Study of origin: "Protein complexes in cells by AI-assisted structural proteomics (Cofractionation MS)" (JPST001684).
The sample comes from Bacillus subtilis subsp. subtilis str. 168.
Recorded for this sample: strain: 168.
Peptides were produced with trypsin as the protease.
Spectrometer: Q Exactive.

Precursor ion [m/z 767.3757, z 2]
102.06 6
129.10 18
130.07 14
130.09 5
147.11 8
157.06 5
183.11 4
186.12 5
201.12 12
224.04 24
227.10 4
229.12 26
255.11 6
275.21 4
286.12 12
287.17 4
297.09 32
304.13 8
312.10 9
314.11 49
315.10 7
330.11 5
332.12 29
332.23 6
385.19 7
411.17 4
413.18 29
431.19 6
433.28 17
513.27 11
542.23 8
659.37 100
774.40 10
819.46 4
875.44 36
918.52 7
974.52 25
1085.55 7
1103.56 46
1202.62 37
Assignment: EW(+15.99)VEVTDPETGKK (fair, 75%)
Matched peaks: {"a1": 102.06, "y1-H2O": 129.10, "y1-NH3": 130.09, "y1": 147.11, "internal-VT-H2O": 183.11, "internal-GK": 186.12, "internal-VT": 201.12, "internal-PE": 227.10, "internal-VE": 229.12, "y2": 275.21, "internal-TGK": 287.17, "a2": 304.13, "b2-H2O": 314.11, "b2": 332.12, "y3": 332.23, "b3-H2O": 413.18, "b3": 431.19, "y4": 433.28, "internal-PETGK": 513.27, "b4-H2O": 542.23, "y6": 659.37, "y7": 774.40, "y8": 875.44, "y9": 974.52, "y10-H2O": 1085.55, "y10": 1103.56, "y11": 1202.62}